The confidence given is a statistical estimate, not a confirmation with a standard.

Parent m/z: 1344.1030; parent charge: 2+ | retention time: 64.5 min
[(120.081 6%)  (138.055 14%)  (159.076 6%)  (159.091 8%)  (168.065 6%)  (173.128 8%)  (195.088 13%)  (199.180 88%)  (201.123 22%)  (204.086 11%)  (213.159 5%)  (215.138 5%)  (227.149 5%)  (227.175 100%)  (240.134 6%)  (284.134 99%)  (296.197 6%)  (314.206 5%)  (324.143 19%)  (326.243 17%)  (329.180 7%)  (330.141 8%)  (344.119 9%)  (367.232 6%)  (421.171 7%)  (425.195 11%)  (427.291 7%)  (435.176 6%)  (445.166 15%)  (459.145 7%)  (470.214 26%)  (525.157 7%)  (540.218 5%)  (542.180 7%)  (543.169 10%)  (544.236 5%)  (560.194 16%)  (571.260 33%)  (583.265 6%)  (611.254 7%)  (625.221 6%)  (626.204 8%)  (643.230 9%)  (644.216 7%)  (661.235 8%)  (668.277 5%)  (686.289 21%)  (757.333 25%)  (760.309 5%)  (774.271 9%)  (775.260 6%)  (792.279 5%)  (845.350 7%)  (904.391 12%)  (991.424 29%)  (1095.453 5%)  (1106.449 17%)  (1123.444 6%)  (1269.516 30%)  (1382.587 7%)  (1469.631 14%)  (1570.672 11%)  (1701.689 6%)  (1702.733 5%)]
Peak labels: 284.134 is y3 | 470.214 is y4 | 571.260 is y5 | 686.289 is y6 | 904.391 is y8 | 991.424 is y9 | 1106.449 is y10 | 1269.516 is y11 | 1382.587 is y12 | 1469.631 is y13 | 1570.672 is y14 | 227.175 is b2 | 326.243 is b3 | 427.291 is b4 | 668.277 is y6-18 | 199.180 is a2 | 159.076 is int. TG | 173.128 is int. VT-28 | 195.088 is int. HG | 201.123 is int. VT | 213.159 is int. IV | 296.197 is int. IVT-18 | 314.206 is int. IVT | 324.143 is int. WH | 330.141 is int. TGGN | 344.119 is int. GGND | 421.171 is int. TMTS | 425.195 is int. TWH | 540.218 is int. DTWH | 120.081 is F immonium | 159.091 is W immonium
ID: IIVTGGNDDTMTSIYDSFADTWHGA
Reliability: very high, 99%
PTMs: none
Theoretical neutral mass: 2686.1857 Da
Precursor error: +2.1 ppm
Explained intensity: 71%
Cleavages seen: 14 of 24
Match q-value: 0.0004
Precursor neutral mass: 2686.191 Da
Peptide ends: one end was not made by the enzyme

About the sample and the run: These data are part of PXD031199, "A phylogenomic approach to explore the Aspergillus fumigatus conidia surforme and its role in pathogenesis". Trypsin shaving of the conidial surface of four Aspergillus species (A. fumigatus, A. fischeri, A. oerlinghausenensis, A. lentulus) in resting and swollen (4 h germinated) conidia. The aim is to find surface proteins unique to A. fumigatus. Three biological replicates per species. Recorded for this sample: material: conidial surface peptides (trypsin shaving); medium: potato dextrose agar. The digestion used trypsin. Instrument of acquisition: Q Exactive HF.